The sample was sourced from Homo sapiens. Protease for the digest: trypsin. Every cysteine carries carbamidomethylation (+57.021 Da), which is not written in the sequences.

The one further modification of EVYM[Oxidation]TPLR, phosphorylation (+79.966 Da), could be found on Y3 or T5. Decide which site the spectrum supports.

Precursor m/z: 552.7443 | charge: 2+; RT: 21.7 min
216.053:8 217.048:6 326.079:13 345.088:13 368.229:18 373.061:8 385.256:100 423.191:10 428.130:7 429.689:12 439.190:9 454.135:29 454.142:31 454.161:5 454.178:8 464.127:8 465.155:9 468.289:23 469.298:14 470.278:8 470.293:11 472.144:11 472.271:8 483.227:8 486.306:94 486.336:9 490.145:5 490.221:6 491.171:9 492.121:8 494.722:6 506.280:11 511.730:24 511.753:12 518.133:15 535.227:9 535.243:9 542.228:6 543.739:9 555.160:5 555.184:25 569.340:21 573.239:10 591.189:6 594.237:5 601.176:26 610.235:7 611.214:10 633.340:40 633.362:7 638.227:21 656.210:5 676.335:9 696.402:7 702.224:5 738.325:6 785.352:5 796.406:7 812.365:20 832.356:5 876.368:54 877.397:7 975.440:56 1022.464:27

EVY[Phospho]M[Oxidation]TPLR, with Y3 as the site. b3 at 472.144, y4 at 486.306 and y5 at 633.340: consistent with Y3, not with T5.

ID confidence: very strong, 99%
Peak annotations: 385.256 -> y3 | 486.306 -> y4 | 975.440 -> y7 | 876.368 -> y6 | 633.340 -> y5 | 454.135 -> b3-H2O | 601.176 -> b4-H2O | 555.184 -> b4-CH4SO | 468.289 -> y4-H2O | 569.340 -> y5-CH4SO | 368.229 -> y3-NH3 | 429.689 -> y6-H2O²⁺ | 472.144 -> b3 | 543.739 -> precursor-H2O²⁺ | 492.121 -> Y[Phospho]M[Oxidation]T internal | 591.189 -> VY[Phospho]M[Oxidation]T internal | 490.145 -> VY[Phospho]M[Oxidation] internal | 702.224 -> b5-H2O